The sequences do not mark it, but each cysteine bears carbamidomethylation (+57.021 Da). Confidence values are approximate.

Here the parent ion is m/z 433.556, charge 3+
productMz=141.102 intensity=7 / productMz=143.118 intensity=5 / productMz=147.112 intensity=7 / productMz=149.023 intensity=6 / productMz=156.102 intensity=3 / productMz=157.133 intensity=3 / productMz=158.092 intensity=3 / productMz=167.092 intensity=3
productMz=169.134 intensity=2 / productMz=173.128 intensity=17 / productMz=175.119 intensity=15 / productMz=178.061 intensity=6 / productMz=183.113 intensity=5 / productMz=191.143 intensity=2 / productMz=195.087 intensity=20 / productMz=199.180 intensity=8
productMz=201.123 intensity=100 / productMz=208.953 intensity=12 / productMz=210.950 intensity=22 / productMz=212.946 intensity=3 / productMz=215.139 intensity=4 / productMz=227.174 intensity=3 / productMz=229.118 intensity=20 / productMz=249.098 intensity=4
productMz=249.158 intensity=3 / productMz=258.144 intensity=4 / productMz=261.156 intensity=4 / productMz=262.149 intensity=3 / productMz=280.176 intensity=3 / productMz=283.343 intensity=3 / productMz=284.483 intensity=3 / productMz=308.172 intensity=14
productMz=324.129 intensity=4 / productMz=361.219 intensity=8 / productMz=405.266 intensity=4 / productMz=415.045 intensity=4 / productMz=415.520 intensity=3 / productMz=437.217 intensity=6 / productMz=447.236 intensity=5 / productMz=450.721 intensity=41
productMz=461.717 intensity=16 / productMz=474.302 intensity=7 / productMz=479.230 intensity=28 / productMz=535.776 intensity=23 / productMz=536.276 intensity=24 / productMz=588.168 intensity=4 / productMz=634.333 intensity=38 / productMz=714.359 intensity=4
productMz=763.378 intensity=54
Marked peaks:
mz,ion
158.092,y1-NH3
167.092,internal GH-CO
175.119,y1
195.087,internal GH
199.180,internal LL-CO
201.123,a2
227.174,internal LL
229.118,b2
262.149,y2
308.172,internal LGH
324.129,internal GHE
361.219,y3
450.721,y7^2
474.302,y4
479.230,y8^2
535.776,y9^2
536.276,b5
634.333,y5
763.378,y6
Potential peptides:
  DLLGHECIVSR, probability 0.99
Modified residues: only the fixed ones | Formula: C54H91N17O18S | Theoretical neutral mass: 1297.6449 Da | Intensity explained: 71% | Species: Bdellovibrio bacteriovorus | Measured neutral mass: 1297.646 Da | Order not fixed by the main ion series: D1-L2

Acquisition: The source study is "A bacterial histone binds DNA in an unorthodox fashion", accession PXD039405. Sample details: organism: Bdellovibrio bacteriovorus; material: cells; extract: whole cell extract; method: Q Exactive, HCD, 120 min gradient. The protease used was trypsin. Fragmentation by HCD.